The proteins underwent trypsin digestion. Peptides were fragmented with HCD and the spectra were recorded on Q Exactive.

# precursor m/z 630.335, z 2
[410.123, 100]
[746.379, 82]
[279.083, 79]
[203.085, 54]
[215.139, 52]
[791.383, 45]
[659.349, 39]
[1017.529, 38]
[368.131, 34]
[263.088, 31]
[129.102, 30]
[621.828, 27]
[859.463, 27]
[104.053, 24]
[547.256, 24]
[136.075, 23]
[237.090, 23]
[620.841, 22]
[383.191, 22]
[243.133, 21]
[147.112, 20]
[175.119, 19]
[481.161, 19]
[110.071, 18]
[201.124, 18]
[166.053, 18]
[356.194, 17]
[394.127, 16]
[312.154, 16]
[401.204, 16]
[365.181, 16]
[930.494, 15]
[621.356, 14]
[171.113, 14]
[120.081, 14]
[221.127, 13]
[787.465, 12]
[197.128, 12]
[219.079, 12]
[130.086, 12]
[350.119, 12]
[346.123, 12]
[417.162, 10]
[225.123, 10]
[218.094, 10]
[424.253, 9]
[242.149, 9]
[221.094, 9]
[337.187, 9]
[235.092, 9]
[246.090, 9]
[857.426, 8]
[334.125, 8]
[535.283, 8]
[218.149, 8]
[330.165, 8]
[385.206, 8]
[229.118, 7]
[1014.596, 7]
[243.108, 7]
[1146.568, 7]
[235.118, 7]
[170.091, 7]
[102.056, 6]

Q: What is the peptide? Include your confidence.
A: EISALSGGELQR
Certainty: 99%
Alternative assignments: none found

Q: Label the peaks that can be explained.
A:
a1+	102.056
y1+	175.119
a2+	215.139
b2-H2O+	225.123
b2+	243.133
b3-H2O+	312.154
b3+	330.165
y7-NH3++	365.181
b4-H2O+	383.191
b4+	401.204
precursor-NH3++	621.828
y6+	659.349
y7+	746.379
y8+	859.463
y9+	930.494
y10+	1017.529

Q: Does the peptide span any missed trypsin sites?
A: None present.